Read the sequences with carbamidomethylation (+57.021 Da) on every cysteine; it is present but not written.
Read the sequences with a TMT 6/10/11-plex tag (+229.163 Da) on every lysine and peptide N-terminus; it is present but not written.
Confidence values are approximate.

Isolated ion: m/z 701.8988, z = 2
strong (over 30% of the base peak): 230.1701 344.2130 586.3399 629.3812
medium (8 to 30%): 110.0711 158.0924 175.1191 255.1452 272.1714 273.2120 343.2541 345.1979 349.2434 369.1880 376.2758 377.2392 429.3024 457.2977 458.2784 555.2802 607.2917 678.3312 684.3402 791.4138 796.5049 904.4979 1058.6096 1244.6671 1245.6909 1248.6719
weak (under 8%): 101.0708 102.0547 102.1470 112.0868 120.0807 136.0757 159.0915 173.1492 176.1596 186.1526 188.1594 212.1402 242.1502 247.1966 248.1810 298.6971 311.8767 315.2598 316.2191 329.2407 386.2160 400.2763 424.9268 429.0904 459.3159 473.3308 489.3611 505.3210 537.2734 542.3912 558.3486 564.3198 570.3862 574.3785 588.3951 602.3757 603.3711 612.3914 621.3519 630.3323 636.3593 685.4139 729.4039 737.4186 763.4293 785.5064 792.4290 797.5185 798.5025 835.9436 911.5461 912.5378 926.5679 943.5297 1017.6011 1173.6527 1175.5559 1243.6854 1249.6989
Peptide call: DFDALLINPR - 99%
Bonds covered: 9 of 9; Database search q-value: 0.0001; Protein's organism: Rattus norvegicus
Assignments: imm. R-NH3 112.0868, imm. F 120.0807, y1-NH3 158.0924, y1 175.1191, tag ion 230.1701, y2-NH3 255.1452, y2 272.1714, b1 345.1979, y3-NH3 369.1880, y3 386.2160, b3 607.2917, y5 612.3914, b4 678.3312, b5 791.4138, y7 796.5049, b6 904.4979, y8 911.5461, y9 1058.6096

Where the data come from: Organism(s): Rattus norvegicus. RIPA lysis, TCEP reduction, iodoacetamide alkylation, methanol/chloroform precipitation, trypsin/LysC digestion, TMT10plex labelling and pooling, TiO2 phosphopeptide enrichment; nano RP-LC MS/MS on an LTQ Orbitrap Elite with C18 PepMap columns. Conditions of this sample: strain: INS-1E; material: cell lysate; medium: Krebs-Ringer bicarbonate HEPES buffer; multiplexed conditions: high glucose 16.7 mM and low glucose 2.5 mM at 5, 30 and 60 min. Digestion enzyme: trypsin. Spectra from LTQ Orbitrap Elite.